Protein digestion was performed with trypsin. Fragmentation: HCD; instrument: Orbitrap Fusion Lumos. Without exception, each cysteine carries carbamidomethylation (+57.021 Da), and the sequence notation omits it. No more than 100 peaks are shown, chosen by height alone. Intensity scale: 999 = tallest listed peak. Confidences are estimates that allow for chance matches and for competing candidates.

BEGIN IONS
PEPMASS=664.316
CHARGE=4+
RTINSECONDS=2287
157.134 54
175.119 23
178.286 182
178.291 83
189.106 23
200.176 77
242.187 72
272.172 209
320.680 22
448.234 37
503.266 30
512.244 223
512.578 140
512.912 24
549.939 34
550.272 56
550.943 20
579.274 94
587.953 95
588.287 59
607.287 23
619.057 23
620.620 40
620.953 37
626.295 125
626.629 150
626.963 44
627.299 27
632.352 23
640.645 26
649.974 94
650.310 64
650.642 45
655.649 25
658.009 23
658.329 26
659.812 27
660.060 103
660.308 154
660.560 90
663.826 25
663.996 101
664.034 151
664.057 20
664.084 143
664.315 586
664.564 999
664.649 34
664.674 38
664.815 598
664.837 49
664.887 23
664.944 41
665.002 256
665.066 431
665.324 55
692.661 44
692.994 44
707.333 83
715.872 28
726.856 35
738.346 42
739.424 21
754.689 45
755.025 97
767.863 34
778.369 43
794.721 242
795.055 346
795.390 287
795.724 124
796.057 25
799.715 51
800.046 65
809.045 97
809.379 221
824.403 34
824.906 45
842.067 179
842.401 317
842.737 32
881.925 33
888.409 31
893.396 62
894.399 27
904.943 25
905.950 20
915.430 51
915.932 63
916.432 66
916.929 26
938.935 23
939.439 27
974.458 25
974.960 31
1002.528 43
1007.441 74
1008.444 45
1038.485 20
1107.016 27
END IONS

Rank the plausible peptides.
RIGNQAVHEYHNDLNDAQMCLR
Assignment confidence: 0.99

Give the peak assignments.
y1	175.119
b6++	320.680
y3	448.234
b9++	503.266
b13+++	512.244
b13+++ iso1	512.578
b13+++ iso2	512.912
b14+++	549.939
b14+++ iso1	550.272
y4	579.274
b15+++	587.953
b15+++ iso1	588.287
b16+++	626.295
b16+++ iso1	626.629
b16+++ iso2	626.963
b16+++ iso3	627.299
b17+++	649.974
b17+++ iso1	650.310
b17+++ iso2	650.642
precursor-H2O++++	659.812
precursor-NH3++++	660.060
precursor-NH3++++ iso1	660.308
precursor-NH3++++ iso2	660.560
precursor++++	664.315
precursor++++ iso1	664.564
precursor++++ iso2	664.815
b18+++	692.661
b18+++ iso1	692.994
y5	707.333
b7	739.424
b13++	767.863
y6	778.369
b14++	824.403
b14++ iso1	824.906
y7	893.396
y7 iso1	894.399
b16++	938.935
b16++ iso1	939.439
b17++	974.458
b17++ iso1	974.960
y8	1007.441
y8 iso1	1008.444
b18++	1038.485

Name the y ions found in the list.
y1, y3, y4, y5, y6, y7 and y8.

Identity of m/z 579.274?
m/z 579.274 is labelled y4, which refers to the last 4 residues (MCLR), charge 1+.

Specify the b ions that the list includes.
b6, b7, b9, b13, b14, b15, b16, b17 and b18.

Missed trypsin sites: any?
The count is 1, after R1.